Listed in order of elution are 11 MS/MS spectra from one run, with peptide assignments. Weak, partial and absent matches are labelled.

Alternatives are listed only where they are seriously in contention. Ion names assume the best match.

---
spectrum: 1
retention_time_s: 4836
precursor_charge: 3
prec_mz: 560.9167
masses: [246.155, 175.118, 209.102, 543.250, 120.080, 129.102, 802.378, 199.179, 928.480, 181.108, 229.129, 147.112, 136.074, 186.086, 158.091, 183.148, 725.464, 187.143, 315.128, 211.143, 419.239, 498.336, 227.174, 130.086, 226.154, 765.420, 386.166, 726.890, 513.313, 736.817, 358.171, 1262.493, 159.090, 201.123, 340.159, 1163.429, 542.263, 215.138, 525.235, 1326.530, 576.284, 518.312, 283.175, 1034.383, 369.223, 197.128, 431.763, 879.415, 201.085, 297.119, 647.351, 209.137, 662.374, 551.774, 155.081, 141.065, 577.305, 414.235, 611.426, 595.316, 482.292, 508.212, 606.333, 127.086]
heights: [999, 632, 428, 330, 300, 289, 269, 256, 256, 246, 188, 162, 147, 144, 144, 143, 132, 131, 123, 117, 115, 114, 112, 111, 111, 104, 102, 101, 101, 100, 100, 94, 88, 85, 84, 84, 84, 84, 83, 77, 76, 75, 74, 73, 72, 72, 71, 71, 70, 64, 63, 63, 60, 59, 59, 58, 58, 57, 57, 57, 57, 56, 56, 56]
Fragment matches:
y1	147.112
y5++	315.128
y8	1034.383
y9	1163.429
y10	1262.493
y12++	736.817
b2	209.102
b4	419.239
b5	518.312
b6	647.351
y1-H2O	129.102
y1-NH3	130.086
a2	181.108
imm(F)	120.080
Possible peptides:
* HAPLVEFEEEESDK + a sodium ion in place of a proton (+21.982 Da) (site open): tentative, 40%
Measured neutral mass: 1679.728 Da

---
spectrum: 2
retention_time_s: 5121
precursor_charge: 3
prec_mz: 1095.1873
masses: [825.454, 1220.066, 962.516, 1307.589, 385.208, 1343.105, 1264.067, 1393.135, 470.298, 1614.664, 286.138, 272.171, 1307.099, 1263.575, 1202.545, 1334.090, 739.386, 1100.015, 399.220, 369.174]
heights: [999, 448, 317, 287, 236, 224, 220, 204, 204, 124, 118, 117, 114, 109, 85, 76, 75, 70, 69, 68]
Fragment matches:
y2	272.171
y9	825.454
y10	962.516
y17++	739.386
y29++	1220.066
y30++	1263.575
y31++	1307.099
y33++	1393.135
b4	385.208
y32-NH3++	1334.090
internal-LDG	286.138
y30++ isotope	1264.067
Possible peptides:
* VLDGLTASSPGSGSSSGSNSGGAGSGSVHPGGTAGLPR as its M+1 isotope: speculative, 35%
* VLDGLTASSPGSGSSSGSN[+0.9840]SGGAGSGSVHPGGTAGLPR: speculative, 10%
Measured neutral mass: 3282.540 Da (M+1 peak)

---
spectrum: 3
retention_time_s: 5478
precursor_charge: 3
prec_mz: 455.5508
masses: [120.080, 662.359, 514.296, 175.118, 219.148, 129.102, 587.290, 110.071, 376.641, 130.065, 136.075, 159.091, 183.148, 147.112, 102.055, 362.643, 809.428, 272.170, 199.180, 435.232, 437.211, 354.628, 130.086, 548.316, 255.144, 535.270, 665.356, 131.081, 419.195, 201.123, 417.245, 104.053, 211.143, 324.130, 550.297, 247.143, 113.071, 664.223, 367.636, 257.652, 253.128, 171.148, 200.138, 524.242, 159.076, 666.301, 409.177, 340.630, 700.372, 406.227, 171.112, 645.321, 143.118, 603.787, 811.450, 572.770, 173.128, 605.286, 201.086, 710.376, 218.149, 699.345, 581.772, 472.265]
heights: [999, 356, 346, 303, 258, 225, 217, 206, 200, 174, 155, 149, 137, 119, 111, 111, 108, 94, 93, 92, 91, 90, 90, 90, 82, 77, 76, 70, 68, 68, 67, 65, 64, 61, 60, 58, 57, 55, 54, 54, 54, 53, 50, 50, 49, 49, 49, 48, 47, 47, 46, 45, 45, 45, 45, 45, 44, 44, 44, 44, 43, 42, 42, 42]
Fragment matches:
y1	175.118
y3	417.245
y4	514.296
y4++	257.652
y10++	603.787
b2	159.076
a2	131.081
imm(E)	102.055
Possible peptides:
* GTPLDTEVPLER, carrying a calcium ion in place of two protons (+37.947 Da) at an undetermined site: tentative, 40%
Measured neutral mass: 1363.631 Da

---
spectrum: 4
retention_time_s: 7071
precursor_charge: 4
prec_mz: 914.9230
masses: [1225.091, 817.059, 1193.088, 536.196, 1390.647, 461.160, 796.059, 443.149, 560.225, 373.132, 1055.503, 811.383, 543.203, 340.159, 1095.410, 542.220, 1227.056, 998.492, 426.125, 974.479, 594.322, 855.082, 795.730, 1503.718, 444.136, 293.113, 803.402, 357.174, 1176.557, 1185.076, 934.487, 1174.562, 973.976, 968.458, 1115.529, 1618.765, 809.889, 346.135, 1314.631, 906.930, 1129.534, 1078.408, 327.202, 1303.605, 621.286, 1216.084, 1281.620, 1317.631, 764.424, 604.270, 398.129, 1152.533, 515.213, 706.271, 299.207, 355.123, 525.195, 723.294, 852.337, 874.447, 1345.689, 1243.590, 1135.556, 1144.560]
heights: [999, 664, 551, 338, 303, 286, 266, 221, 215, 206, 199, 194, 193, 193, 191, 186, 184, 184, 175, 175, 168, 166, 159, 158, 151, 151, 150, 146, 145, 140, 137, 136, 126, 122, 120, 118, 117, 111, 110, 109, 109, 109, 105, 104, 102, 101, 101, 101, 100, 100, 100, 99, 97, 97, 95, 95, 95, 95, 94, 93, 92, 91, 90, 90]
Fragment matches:
y5	594.322
y7	764.424
y9	998.492
y10	1135.556
y14	1618.765
y14++	809.889
y17++	973.976
y18++	1055.503
y21++	1176.557
y22++	1225.091
y22+++	817.059
y23++	1281.620
b4	346.135
b5	461.160
b6	560.225
b7	723.294
b8	852.337
b10	1095.410
y12-NH3	1317.631
y21-CH4SO++	1144.560
y22-CH4SO++	1193.088
y22-H2O++	1216.084
b5-H2O	443.149
b5-NH3	444.136
b6-H2O	542.220
b6-NH3	543.203
b7-NH3	706.271
b10-NH3	1078.408
internal-YE	293.113
internal-PGGQ	340.159
internal-ENE-H2O	355.123
internal-NEI	357.174
internal-ENE	373.132
internal-YENE	536.196
internal-PGGQYT	604.270
y17++ isotope	974.479
Possible peptides:
* SGNSDVYENEIPGGQYTNLHFQAHSM[+15.9949]GLGSK[+27.9949]FK: speculative, 35%
Measured neutral mass: 3655.663 Da

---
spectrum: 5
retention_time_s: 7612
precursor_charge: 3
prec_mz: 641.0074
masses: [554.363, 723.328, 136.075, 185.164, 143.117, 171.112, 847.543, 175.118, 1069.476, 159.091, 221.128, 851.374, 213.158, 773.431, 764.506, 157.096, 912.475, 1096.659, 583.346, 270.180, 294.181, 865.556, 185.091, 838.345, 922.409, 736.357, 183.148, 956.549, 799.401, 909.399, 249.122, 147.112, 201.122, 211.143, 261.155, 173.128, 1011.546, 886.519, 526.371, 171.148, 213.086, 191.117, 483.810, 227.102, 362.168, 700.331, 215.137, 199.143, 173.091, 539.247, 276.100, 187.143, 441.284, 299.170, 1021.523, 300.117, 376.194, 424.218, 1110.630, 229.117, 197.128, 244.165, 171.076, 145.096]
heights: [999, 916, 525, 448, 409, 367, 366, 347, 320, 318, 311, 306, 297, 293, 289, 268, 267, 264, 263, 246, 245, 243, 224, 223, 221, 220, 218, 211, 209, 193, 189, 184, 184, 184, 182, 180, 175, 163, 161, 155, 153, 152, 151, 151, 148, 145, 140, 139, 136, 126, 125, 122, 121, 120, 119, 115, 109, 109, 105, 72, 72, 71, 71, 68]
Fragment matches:
y1	147.112
y2	261.155
y3	424.218
y4	539.247
y6	723.328
y6++	362.168
y7	838.345
y8	909.399
b4	441.284
b5	554.363
b7	764.506
b8	865.556
b8-H2O	847.543
a5	526.371
internal-QGL	299.170
internal-DPS	300.117
imm(Y)	136.075
Possible peptides:
* K[+14.0157]QGLLPLTFADPSDYNK: good, 90%
Source protein: Aconitate hydratase, mitochondrial (Aco2, Q99KI0)
Position in protein: 701-717
Measured neutral mass: 1920.000 Da
Order taken from the database: K1-L4, P6-L7, P12-S13

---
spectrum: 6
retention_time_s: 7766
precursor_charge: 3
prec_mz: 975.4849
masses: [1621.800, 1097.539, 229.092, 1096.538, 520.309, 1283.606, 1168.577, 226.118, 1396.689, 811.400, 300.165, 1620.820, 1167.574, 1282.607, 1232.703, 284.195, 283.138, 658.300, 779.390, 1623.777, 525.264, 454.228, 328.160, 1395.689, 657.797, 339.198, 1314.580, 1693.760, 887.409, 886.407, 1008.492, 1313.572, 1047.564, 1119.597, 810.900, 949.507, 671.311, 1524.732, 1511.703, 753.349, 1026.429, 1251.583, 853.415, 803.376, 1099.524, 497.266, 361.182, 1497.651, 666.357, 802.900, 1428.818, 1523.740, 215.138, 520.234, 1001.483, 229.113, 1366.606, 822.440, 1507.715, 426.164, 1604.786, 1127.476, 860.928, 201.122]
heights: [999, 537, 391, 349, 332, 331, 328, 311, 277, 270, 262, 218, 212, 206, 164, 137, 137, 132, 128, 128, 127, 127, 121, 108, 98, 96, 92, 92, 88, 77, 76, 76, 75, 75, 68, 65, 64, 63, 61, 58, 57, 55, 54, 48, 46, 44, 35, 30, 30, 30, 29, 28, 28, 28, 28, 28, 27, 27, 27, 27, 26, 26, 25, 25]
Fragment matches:
y7	753.349
y10	1026.429
y11	1127.476
y12	1313.572
b17++	949.507
b21++	1167.574
y2-NH3	201.122
y14-H2O	1507.715
y16-NH3	1693.760
b23-H2O++	1251.583
y12 isotope	1314.580
Possible peptides:
* AM[+15.9949]ELKPLNVSNNALVWTASDYADGEAK as its M+1 isotope: speculative, 25%
Measured neutral mass: 2923.433 Da (M+1 peak)

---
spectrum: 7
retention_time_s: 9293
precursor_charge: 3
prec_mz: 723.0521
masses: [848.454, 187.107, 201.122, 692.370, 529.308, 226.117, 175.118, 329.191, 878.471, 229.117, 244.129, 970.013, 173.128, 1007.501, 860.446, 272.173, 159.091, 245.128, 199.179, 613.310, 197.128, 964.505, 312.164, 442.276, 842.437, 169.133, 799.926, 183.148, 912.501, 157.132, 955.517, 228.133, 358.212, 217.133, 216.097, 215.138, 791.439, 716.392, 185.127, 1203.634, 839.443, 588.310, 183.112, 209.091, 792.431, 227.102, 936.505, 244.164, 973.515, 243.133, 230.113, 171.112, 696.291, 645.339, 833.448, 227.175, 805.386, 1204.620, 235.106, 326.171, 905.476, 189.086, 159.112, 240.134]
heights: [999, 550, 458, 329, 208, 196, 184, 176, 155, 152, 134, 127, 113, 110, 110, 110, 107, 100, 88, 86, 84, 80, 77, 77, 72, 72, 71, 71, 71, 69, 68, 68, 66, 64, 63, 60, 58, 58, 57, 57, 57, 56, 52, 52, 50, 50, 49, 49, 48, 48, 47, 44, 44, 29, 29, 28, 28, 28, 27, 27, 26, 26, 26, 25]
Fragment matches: nothing assigned
Possible peptides: unassigned
Measured neutral mass: 2166.134 Da

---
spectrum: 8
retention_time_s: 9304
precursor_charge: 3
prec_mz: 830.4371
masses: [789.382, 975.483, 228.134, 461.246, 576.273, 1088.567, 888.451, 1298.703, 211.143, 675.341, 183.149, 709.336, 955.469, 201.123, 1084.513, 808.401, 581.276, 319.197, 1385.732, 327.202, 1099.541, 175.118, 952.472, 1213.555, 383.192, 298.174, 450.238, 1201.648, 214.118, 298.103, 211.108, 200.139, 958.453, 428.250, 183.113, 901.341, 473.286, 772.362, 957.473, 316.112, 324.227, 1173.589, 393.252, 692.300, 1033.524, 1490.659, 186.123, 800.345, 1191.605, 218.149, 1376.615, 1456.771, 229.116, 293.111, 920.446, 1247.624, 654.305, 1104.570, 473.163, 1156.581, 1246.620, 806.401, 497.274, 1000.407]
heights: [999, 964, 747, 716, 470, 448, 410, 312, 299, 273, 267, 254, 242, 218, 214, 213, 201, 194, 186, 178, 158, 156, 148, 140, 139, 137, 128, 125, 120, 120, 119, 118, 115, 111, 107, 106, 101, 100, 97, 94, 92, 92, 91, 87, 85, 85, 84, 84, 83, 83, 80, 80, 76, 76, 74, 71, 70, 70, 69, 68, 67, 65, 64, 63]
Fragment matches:
y1	175.118
y4	461.246
y5	576.273
y6	675.341
y7	789.382
y8	888.451
y9	975.483
y10	1088.567
y11	1201.648
y12	1298.703
y13	1385.732
y14	1456.771
b2	228.134
b3	327.202
b4	428.250
b7	806.401
b8	920.446
b9	1033.524
b10	1104.570
b11	1191.605
y7-NH3	772.362
y9-H2O	957.473
y9-NH3	958.453
b2-NH3	211.108
b5-H2O	497.274
b11-H2O	1173.589
a2	200.139
internal-VT-H2O	183.113
internal-PL-CO	183.149
internal-NV-CO	186.123
internal-VT	201.123
internal-PL	211.143
internal-NV	214.118
internal-SPL	298.174
internal-PLL	324.227
Possible peptides:
* LNVTSTW[+3.9949]NLASPLLSVNVDGTQR: good, 85%
Source protein: Propionyl-CoA carboxylase alpha chain, mitochondrial (Pcca, Q91ZA3)
Position in protein: 586-608
Measured neutral mass: 2488.289 Da
Order taken from the database: L1-N2, S5-W7, G20-Q22

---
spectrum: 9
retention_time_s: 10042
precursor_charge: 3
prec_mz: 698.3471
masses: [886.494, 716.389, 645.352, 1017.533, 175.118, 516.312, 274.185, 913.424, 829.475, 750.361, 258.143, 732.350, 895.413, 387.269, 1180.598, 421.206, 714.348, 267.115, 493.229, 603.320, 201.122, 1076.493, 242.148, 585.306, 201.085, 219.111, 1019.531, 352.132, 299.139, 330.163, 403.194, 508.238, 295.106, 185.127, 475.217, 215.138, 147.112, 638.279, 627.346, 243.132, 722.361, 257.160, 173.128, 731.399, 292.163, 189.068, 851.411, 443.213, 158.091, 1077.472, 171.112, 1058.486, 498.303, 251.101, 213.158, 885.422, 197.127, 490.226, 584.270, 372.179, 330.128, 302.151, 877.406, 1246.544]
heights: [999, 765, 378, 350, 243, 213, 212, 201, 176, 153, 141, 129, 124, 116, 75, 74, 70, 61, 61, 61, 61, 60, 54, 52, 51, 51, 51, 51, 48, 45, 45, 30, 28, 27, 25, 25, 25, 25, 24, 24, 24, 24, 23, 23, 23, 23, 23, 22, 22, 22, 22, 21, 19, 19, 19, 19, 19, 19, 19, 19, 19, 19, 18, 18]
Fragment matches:
y1	175.118
y2	274.185
y3	387.269
y4	516.312
y5	645.352
y6	716.389
y7	829.475
y8	886.494
y9	1017.533
y10	1180.598
b2	258.143
b3	421.206
b4	508.238
b6	750.361
b7	913.424
b8	1076.493
y1-NH3	158.091
y2-NH3	257.160
y4-H2O	498.303
y5-H2O	627.346
b3-H2O	403.194
b4-H2O	490.226
b6-H2O	732.350
b7-H2O	895.413
b8-H2O	1058.486
b10-H2O	1246.544
internal-GL	171.112
internal-SL-CO	173.128
internal-LA	185.127
internal-MG	189.068
internal-AE	201.085
internal-SL	201.122
internal-LV	213.158
internal-LE-CO	215.138
internal-GLA	242.148
internal-LE	243.132
internal-YS	251.101
internal-MGL	302.151
internal-AEE	330.128
internal-SLE	330.163
internal-YMG	352.132
internal-LAEE	443.213
internal-YSLE	493.229
Possible peptides:
* TK[+27.9949]YSLEYYMGLAEELVR: good, 85%
Measured neutral mass: 2092.019 Da
Order taken from the database: T1-K2, L5-E6

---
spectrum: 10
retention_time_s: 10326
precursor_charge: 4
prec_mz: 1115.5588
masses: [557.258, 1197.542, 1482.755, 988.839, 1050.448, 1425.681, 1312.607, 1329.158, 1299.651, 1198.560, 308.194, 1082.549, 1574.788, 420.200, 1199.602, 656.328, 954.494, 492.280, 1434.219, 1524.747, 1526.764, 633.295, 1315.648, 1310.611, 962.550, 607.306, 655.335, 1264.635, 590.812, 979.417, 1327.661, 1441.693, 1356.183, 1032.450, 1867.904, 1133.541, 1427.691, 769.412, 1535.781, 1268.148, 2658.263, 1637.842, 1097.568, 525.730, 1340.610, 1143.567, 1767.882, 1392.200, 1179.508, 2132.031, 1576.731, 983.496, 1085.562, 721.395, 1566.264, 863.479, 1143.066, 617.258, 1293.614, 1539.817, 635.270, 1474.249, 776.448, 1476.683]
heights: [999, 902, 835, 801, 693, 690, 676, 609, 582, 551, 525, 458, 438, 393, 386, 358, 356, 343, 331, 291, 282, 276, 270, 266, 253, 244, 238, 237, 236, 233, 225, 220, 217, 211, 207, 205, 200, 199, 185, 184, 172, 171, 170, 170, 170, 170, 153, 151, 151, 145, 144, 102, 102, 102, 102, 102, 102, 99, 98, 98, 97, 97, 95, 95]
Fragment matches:
y3	420.200
y4	557.258
y5	656.328
y6	769.412
y8	954.494
y9	1082.549
y11	1312.607
y12	1425.681
y13	1524.747
y14	1637.842
y16	1867.904
y18	2132.031
y23++	1329.158
y25++	1434.219
y26++	1482.755
y26+++	988.839
y28++	1574.788
b8	979.417
b9	1050.448
b11	1310.611
y26-NH3++	1474.249
y28-NH3++	1566.264
b9-H2O	1032.450
b10-H2O	1179.508
b13-H2O	1476.683
internal-PPL	308.194
internal-PSPPL	492.280
internal-PPLPSD	607.306
Possible peptides:
* LWESM[+15.9949]STQAFLPSPPLPSDILTYTELVLDDQGQLVHMNR as its M+1 isotope: good, 90%
* LW[+15.9949]ESMSTQAFLPSPPLPSDILTYTELVLDDQGQLVHMNR as its M+1 isotope: speculative, 10%
Source protein: Acetyl-CoA carboxylase 1 (Acaca, Q5SWU9)
Position in protein: 1611-1649
Measured neutral mass: 4458.206 Da (M+1 peak)
Order taken from the database: L1-Q8, F10-L11, P12-S13, P15-L16, P17-L21, T22-Y23, T24-E25, G32-Q33, M37-R39

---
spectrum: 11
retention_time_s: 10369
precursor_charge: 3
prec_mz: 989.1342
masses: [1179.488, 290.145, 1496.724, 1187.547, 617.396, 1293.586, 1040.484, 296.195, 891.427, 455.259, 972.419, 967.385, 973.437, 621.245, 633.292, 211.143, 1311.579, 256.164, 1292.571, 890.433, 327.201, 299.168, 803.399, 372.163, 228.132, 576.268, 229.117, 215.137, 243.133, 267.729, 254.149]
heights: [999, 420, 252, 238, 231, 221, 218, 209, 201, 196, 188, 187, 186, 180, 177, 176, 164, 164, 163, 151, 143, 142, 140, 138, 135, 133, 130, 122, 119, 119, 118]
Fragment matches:
y2	290.145
y5	621.245
y11	1179.488
y12	1292.571
b2	211.143
b9	1040.484
b10	1187.547
internal-IGG	228.132
internal-ANL	299.168
internal-IGGV	327.201
internal-WAN	372.163
Possible peptides:
* LPESENLQEFWANLIGGVDMVTDDDR as its M+2 isotope: good, 90%
Source protein: Fatty acid synthase (Fasn, P19096)
Position in protein: 13-38
Measured neutral mass: 2964.381 Da (M+2 peak)
Order taken from the database: L1-P2, E3-E9, W11-L14, G16-V21, T22-D24, D25-R26

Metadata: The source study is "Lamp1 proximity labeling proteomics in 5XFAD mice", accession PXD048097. The sample originates from Mus musculus. Proximity-labeled proteins enriched, separated by gel; gel slices reduced (DTT), alkylated (iodoacetamide), trypsin-digested in-gel, peptides extracted with 80% ACN/0.1% TFA; LC-MS/MS on Q Exactive. The sample: treatment: proximity labeling with Lamp1 bait. For digestion, trypsin was used. Recorded with HCD fragmentation (instrument: Q Exactive).